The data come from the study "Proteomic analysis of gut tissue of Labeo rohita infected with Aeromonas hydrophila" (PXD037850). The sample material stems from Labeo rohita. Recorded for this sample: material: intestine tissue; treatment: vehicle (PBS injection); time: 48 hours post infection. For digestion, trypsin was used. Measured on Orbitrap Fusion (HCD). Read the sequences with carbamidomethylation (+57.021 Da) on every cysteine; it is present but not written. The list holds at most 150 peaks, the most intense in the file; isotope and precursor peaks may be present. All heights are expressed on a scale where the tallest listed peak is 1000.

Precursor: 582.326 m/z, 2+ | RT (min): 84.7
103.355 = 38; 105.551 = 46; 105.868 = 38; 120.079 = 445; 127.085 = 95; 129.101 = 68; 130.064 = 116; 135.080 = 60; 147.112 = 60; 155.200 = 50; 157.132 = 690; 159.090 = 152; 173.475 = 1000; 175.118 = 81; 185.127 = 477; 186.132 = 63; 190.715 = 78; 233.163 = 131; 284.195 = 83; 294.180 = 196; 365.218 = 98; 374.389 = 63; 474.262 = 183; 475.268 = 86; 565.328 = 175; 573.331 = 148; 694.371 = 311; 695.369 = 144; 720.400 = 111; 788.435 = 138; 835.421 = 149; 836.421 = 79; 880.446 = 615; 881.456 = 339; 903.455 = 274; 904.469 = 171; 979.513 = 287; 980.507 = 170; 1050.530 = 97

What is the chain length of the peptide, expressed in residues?
10 amino acid residues.

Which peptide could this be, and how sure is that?
ALVWESLAFK, confident, 99%

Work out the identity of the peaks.
y1 147.11, y2 294.18, y3 365.22, y5 565.33, y6 694.37, y7 880.45, y8 979.51, b2 185.13, b3 284.20, y1-H2O 129.10, a2 157.13, immonium F 120.08, immonium W 159.09, b2 13C 186.13, y6 13C 695.37, y7 13C 881.46

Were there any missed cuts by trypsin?
Zero missed sites.

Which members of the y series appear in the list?
y1, y2, y3, y5, y6, y7 and y8.

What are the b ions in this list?
b2 and b3.

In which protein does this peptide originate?
Dipeptidyl peptidase 3 (ROHU_020567, A0A498N600), residues 125 to 134 (other genes whose proteins hold it: 1).